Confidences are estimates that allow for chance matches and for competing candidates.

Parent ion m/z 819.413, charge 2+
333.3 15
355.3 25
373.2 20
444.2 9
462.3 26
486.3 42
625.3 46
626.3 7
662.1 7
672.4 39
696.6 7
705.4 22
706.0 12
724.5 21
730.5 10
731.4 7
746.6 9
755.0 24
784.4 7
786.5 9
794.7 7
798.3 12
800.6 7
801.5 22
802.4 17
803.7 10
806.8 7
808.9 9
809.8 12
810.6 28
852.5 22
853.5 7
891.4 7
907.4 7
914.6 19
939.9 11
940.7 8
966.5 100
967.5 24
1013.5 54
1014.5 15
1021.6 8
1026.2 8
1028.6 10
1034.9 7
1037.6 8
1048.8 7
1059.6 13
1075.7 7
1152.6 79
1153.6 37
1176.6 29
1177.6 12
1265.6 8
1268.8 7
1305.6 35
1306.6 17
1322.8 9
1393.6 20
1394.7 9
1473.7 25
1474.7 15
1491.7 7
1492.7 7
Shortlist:
1. (+42.01)-SVSGLWNQVYESVK | 99%
Monoisotopic mass: 1636.8097 Da
Matched intensity: 74%
Measured neutral mass: 1636.811 Da
Residues whose order the peaks leave open: S12-V13
What each peak is: 333.3 -> y(3) +SVK, 462.3 -> y(4) +E, 625.3 -> y(5) +Y, 724.5 -> y(6) +V, 852.5 -> y(7) +Q, 966.5 -> y(8) +N, 1152.6 -> y(9) +W, 1265.6 -> y(10) +L, 1322.8 -> y(11) +G, 662.1 -> y(11)^2, 705.4 -> y(12)^2 +S, 755.0 -> y(13)^2 +V, 373.2 -> b(4), 486.3 -> b(5) +L, 672.4 -> b(6) +W, 786.5 -> b(7) +N, 914.6 -> b(8) +Q, 1013.5 -> b(9) +V, 1176.6 -> b(10) +Y, 1305.6 -> b(11) +E, 1491.7 -> b(13) +SV, 444.2 -> y(4)-18, 696.6 -> y(12)-18^2, 355.3 -> b(4)-18, 1473.7 -> b(13)-18, 810.6 -> prec-18^2, 626.3 -> y(5) iso1, 853.5 -> y(7) iso1, 967.5 -> y(8) iso1, 1014.5 -> b(9) iso1, 1153.6 -> y(9) iso1, 1177.6 -> b(10) iso1, 1306.6 -> b(11) iso1, 1492.7 -> b(13) iso1

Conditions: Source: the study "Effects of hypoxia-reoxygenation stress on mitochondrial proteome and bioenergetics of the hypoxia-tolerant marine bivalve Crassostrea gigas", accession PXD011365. The analysed material came from Magallana gigas. The sample: material: gill mitochondria; extract: phosphoprotein-enriched mitochondrial proteins. Digestion enzyme: trypsin. Spectra were acquired by CID fragmentation. MS2 resolution: low (0.5 m/z tolerance).